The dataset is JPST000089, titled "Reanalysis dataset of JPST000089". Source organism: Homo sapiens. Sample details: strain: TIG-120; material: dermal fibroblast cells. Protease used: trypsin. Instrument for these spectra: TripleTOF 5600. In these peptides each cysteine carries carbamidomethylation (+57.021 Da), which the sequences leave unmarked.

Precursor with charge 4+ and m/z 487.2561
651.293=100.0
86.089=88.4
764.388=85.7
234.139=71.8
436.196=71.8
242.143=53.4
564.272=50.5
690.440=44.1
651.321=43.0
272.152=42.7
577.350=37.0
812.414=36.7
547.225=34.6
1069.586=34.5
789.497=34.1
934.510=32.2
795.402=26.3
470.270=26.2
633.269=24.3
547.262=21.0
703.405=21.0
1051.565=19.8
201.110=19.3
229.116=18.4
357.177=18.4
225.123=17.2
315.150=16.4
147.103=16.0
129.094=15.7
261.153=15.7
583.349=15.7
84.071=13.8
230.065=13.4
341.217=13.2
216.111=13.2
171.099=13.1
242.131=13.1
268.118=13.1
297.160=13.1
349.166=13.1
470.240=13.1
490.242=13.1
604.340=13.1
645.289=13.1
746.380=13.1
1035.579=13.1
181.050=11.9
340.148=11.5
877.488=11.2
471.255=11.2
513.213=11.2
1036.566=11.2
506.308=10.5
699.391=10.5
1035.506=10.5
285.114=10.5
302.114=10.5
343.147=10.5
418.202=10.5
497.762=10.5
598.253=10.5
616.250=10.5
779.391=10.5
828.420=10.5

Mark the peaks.
m/z 349.166: y3
m/z 436.196: y4
m/z 564.272: y5
m/z 651.293: y6
m/z 764.388: y7
m/z 341.217: b3
m/z 470.270: b4
m/z 583.349: b5
m/z 812.414: b7
m/z 547.225: y5-NH3
m/z 746.380: y7-H2O
m/z 225.123: b2-NH3
m/z 795.402: b7-NH3
m/z 357.177: int QVE

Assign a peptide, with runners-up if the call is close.
LQVELDNVTGLLSQSDSK [0.99]